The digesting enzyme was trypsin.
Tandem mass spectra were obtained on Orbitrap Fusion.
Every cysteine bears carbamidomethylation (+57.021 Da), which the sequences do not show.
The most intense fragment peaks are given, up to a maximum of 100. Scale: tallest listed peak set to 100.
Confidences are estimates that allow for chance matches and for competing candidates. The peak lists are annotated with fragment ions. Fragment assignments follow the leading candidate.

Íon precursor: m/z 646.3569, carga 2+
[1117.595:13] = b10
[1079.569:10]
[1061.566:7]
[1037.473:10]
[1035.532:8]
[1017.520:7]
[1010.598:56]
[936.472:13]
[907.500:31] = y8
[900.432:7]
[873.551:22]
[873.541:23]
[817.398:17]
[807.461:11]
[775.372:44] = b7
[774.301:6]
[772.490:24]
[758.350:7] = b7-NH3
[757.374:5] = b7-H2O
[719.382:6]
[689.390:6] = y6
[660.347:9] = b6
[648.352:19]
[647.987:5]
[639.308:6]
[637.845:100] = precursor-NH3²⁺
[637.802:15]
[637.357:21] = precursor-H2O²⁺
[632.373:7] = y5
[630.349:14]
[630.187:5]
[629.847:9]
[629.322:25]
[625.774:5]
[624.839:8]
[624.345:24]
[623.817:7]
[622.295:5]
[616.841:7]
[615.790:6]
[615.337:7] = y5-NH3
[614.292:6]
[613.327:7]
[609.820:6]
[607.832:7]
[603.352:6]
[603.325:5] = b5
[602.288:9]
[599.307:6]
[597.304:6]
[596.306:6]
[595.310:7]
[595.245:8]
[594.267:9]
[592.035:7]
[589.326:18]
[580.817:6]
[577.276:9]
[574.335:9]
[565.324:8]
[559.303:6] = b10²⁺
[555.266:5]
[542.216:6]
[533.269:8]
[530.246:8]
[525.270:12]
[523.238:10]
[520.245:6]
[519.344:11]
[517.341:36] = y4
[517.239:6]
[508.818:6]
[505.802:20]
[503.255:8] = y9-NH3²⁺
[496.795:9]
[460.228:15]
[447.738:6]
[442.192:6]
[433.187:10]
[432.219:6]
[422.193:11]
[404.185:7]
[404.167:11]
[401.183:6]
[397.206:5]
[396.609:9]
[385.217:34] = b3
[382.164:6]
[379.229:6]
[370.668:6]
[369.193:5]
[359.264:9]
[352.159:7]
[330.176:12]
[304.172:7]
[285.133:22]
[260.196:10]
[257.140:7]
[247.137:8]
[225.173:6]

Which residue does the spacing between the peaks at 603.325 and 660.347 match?
Subtraction gives 57.022, which matches the residue mass of glycine (G) (57.021).

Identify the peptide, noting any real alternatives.
RIDAFGDITKR
Probability: 0.98

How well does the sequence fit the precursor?
Error -4.0 ppm vs. calculated m/z 646.3595.

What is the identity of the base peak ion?
The signal at m/z 637.845 is annotated precursor-NH3²⁺: the whole peptide after loss of ammonia.